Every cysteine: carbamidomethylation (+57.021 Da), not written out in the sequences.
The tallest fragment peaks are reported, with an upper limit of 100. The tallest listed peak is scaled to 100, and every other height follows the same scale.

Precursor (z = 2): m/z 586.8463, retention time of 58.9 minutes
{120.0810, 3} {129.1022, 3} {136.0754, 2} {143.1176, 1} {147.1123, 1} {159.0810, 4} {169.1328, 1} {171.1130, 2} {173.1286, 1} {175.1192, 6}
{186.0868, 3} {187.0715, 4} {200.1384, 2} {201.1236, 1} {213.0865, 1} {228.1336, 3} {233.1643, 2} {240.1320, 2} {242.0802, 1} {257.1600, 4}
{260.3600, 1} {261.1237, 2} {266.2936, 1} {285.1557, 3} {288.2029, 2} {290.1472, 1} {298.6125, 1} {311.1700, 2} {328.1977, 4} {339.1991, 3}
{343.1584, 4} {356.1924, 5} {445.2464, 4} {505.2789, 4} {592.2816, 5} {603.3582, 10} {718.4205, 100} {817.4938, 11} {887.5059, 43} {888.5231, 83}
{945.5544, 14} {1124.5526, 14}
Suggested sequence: GAGVAVPVFSLR 0.90
PTMs: none; Molecular formula: C54H89N15O14; Calculated monoisotopic mass: 1171.6713 Da; Matched intensity: 67%; Bonds covered: 6 of 11; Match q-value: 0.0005; Protein match: 4-alpha-glucanotransferase (CHLRE_02g095126v5, A0A2K3E1T5); Position in protein: 275-286
Annotation: 120.0810: imm. F | 143.1176: internal VA-CO | 171.1130: internal VA | 173.1286: internal SL-CO | 175.1192: y1 | 186.0868: b3 | 201.1236: internal SL | 228.1336: internal AGV | 257.1600: a4 | 285.1557: b4 | 288.2029: y2 | 328.1977: a5 | 356.1924: b5 | 505.2789: y4-NH3 | 603.3582: y5-H2O | 718.4205: y6 | 817.4938: y7 | 888.5231: y8

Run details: Species sampled: Chlamydomonas reinhardtii. Digest: trypsin. Source instrument: Q Exactive HF.